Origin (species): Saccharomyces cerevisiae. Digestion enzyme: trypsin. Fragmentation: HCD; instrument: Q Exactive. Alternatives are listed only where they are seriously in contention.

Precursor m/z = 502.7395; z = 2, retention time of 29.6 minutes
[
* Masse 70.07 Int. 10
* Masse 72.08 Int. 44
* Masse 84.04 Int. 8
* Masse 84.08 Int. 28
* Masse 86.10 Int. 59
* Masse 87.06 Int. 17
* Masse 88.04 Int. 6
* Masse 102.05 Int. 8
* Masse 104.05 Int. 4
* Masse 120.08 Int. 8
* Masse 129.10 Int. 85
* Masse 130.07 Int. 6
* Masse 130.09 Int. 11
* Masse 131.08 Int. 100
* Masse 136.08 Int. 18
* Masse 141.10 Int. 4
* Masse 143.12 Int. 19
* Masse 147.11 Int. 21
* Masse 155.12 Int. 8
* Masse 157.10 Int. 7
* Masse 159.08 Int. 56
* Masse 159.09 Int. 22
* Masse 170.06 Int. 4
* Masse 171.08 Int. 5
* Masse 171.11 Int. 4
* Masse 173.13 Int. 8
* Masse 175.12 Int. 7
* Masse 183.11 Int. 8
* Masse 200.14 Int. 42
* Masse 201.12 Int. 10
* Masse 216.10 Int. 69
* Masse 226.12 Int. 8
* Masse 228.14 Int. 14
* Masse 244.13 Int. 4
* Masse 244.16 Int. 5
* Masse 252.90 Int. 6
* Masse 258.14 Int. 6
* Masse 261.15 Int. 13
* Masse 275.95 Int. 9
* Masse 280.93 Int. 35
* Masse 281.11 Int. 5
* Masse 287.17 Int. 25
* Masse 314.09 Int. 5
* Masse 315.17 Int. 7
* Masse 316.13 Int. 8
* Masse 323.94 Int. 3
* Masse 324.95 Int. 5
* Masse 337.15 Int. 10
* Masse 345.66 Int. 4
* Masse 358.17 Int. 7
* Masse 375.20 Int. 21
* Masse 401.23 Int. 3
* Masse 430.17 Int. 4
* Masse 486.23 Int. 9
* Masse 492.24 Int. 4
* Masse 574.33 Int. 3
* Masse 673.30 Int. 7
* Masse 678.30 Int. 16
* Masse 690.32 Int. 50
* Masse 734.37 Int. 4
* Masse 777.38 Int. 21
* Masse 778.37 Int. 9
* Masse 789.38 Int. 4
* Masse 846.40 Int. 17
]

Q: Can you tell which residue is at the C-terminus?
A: Lysine (K)

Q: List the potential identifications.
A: {"SAGVWENNK": "90%"}

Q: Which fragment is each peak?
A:
  147.11 y1+
  261.15 y2+
  375.20 y3+
  690.32 y5+
  345.66 y5++
  789.38 y6+
  846.40 y7+
  159.08 b2+
  216.10 b3+
  315.17 b4+
  129.10 y1-H2O+
  130.09 y1-NH3+
  244.13 y2-NH3+
  358.17 y3-NH3+
  486.23 y4-H2O+
  673.30 y5-NH3+
  337.15 y5-NH3++
  131.08 a2+
  287.17 a4+
  157.10 internal GV
  228.14 internal AGV
  316.13 internal WE
  430.17 internal WEN
  72.08 V immonium
  84.04 E-H2O immonium
  84.08 K-NH3 immonium
  87.06 N immonium
  102.05 E immonium
  159.09 W immonium